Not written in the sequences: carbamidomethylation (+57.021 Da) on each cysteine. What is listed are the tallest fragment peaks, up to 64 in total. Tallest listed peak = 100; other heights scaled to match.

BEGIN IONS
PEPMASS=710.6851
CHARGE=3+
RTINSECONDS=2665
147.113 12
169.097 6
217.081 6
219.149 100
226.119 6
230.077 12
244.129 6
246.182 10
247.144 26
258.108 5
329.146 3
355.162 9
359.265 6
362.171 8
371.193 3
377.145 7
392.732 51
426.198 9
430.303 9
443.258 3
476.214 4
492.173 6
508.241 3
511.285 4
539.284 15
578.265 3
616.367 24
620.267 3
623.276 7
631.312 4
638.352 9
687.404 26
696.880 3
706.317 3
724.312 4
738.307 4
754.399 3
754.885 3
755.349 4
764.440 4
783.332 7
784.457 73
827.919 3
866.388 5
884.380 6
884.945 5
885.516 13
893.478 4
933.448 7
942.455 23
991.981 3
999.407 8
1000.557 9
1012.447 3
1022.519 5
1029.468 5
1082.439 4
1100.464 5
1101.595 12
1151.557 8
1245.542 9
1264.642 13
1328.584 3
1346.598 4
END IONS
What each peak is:
a2: 219.15
y8: 784.46
y8++: 392.73
b2: 247.14
y7: 687.40
y6: 616.37
y17++: 942.46
PAGEAL internal: 539.28
y12: 1264.64
y1: 147.11
DN internal: 230.08
y2: 246.18
y4: 430.30
b10: 1245.54
PAGE internal: 355.16
PAGEA internal: 426.20
b3: 362.17
y17-H2O++: 933.45
DNF internal: 377.15
PA internal: 169.10
y3: 359.27
DNFD internal: 492.17
TD internal: 217.08
DK internal: 244.13
PAG internal: 226.12
b8: 1029.47
y16++: 884.95
AGE internal: 258.11
b11: 1346.60
b6: 738.31
b4: 476.21
VDN internal: 329.15
y9++: 443.26
b11-H2O: 1328.58
y18++: 991.98
GEAL internal: 371.19
b8-NH3: 1012.45
DKYT internal: 508.24
y15++: 827.92
Possible peptides:
  FVDNFDKYTDTPAGEALVK | confident, 99%
Elemental formula: C97H144N22O32
Precursor mass error: +0.8 ppm
Share of listed intensity explained: 79%
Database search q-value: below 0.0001
From protein: Phosphoenolpyruvate carboxykinase (ATP) (pckA, Q7NA45)
Position in protein: 516-534
Measured neutral mass: 2129.033 Da
Residues whose order the peaks leave open: F5-D6, T9-D10, G14-E15
Likely co-fragmented peptide: AAQEEEFSLELR/2 at m/z 711.35, with y6 764.44, y7 893.48, y8 1022.52, y9 1151.56

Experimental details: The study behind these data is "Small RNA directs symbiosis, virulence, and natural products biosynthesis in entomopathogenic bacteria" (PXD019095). The sample material stems from Photorhabdus laumondii. Enzyme: trypsin. Data were collected on Q Exactive.